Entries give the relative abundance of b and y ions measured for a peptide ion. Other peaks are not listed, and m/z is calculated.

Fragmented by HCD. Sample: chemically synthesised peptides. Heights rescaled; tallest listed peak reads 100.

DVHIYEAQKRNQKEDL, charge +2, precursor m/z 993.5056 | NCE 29
[352.162 88] (b3)
[465.246 52] (b4)
[504.266 9] (y4)
[628.309 10] (b5)
[757.352 15] (b6)
[805.924 40] (b13²⁺)
[828.389 12] (b7)
[870.445 15] (b14²⁺)
[886.458 68] (y14²⁺)
[902.469 21] (y7)
[927.958 100] (b15²⁺)
[935.992 40] (y15²⁺)
[1030.564 9] (y8)
[1229.660 21] (y10)
[1358.702 9] (y11)

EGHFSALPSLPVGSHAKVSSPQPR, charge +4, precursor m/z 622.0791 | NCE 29
[175.119 3] (y1)
[187.071 2] (b2)
[249.145 1] (y4²⁺)
[272.172 2] (y2)
[324.130 2] (b3)
[420.206 2] (b8²⁺)
[463.722 3] (b9²⁺)
[471.199 2] (b4)
[482.932 26] (y14³⁺)
[497.283 5] (y4)
[520.627 1] (y15³⁺)
[553.807 2] (y10²⁺)
[558.231 1] (b5)
[581.988 10] (y17³⁺)
[584.315 4] (y5)
[597.323 2] (y11²⁺)
[625.834 15] (y12²⁺)
[629.268 10] (b6)
[671.347 7] (y6)
[675.368 9] (y13²⁺)
[690.351 1] (b14²⁺)
[723.894 100] (y14²⁺)
[742.352 33] (b7)
[770.416 7] (y7)
[780.436 4] (y15²⁺)
[823.952 8] (y16²⁺)
[839.405 2] (b8)
[872.479 11] (y17²⁺)
[898.510 3] (y8)
[926.437 8] (b9)
[969.548 3] (y9)
[1039.521 4] (b10)
[1250.660 1] (y12)

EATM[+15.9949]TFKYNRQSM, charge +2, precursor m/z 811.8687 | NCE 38
[150.058 6] (y1)
[201.087 32] (b2)
[237.090 11] (y2)
[302.135 19] (b3)
[463.729 8] (y7²⁺)
[521.250 15] (y4)
[537.263 9] (y8²⁺)
[587.787 11] (y9²⁺)
[635.293 44] (y5)
[661.305 7] (y10²⁺)
[798.356 100] (y6)
[926.451 82] (y7)
[1073.520 85] (y8)
[1174.567 43] (y9)
[1258.589 13] (b10)

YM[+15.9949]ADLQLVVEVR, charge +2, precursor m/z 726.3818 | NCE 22
[175.119 13] (y1)
[274.187 17] (y2)
[311.106 60] (b2)
[382.143 37] (b3)
[403.230 39] (y3)
[497.170 12] (b4)
[502.298 49] (y4)
[601.367 21] (y5)
[714.451 20] (y6)
[842.509 42] (y7)
[851.397 19] (b7)
[950.465 21] (b8)
[955.594 16] (y8)
[1049.534 12] (b9)
[1141.658 100] (y10)

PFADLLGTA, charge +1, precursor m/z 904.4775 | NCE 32
[191.103 2] (y2)
[245.128 23] (b2)
[316.166 22] (b3)
[431.193 100] (b4)
[544.277 50] (b5)
[657.361 11] (b6)
[714.382 3] (b7)

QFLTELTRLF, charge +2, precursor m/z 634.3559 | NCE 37
[166.086 50] (y1)
[276.134 24] (b2)
[279.170 14] (y2)
[389.218 15] (b3)
[435.271 9] (y3)
[536.319 33] (y4)
[649.403 58] (y5)
[778.446 51] (y6)
[879.493 100] (y7)
[992.578 95] (y8)
[1139.646 13] (y9)

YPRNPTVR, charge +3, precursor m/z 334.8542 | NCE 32
[175.119 41] (y1)
[236.648 5] (y4²⁺)
[274.187 16] (y2)
[371.720 10] (y6²⁺)
[375.235 19] (y3)
[417.224 4] (b3)
[420.246 100] (y7²⁺)
[472.288 29] (y4)
[531.267 8] (b4)
[586.331 19] (y5)

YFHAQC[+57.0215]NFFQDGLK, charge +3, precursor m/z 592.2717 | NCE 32
[147.113 22] (y1)
[260.197 6] (y2)
[280.656 2] (y5²⁺)
[311.139 1] (b2)
[317.218 36] (y3)
[324.150 6] (b5²⁺)
[354.190 6] (y6²⁺)
[404.166 5] (b6²⁺)
[427.724 2] (y7²⁺)
[432.245 39] (y4)
[448.198 26] (b3)
[461.187 8] (b7²⁺)
[519.235 15] (b4)
[534.721 7] (b8²⁺)
[560.304 55] (y5)
[647.294 26] (b5)
[664.309 3] (y11²⁺)
[707.372 100] (y6)
[732.838 1] (y12²⁺)
[758.309 4] (b12²⁺)
[806.372 1] (y13²⁺)
[807.324 14] (b6)
[854.441 26] (y7)
[921.367 25] (b7)
[968.484 9] (y8)
[1068.436 8] (b8)

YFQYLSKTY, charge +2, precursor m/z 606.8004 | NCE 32
[182.081 100] (y1)
[311.139 65] (b2)
[411.224 48] (y3)
[439.198 79] (b3)
[498.256 78] (y4)
[611.340 56] (y5)
[715.345 13] (b5)
[774.403 72] (y6)
[902.462 25] (y7)
[1049.530 16] (y8)